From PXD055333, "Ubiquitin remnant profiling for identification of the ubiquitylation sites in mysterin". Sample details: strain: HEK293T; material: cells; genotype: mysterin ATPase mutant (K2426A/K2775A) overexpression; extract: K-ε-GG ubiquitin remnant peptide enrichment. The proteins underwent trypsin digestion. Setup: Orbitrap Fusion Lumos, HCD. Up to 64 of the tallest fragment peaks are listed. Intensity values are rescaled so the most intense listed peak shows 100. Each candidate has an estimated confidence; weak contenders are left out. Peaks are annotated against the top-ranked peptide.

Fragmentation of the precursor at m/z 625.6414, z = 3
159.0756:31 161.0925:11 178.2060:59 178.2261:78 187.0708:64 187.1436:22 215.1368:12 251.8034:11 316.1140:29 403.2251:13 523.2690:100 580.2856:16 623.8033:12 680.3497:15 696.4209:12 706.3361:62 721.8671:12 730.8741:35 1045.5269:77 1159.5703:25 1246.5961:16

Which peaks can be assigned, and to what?
706.3361 [y7] | 1045.5269 [y9] | 523.2690 [y9^2] | 1159.5703 [y10] | 580.2856 [y10^2] | 1246.5961 [y11] | 623.8033 [y11^2] | 680.3497 [y12^2] | 730.8741 [y13^2] | 187.0708 [b2] | 316.1140 [b3] | 721.8671 [y13-H2O^2] | 159.0756 [a2] | 187.1436 [TL-CO internal] | 215.1368 [TL internal]

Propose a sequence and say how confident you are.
{"GEEVTLSNPK(gg)GSQEGTK": "very strong"}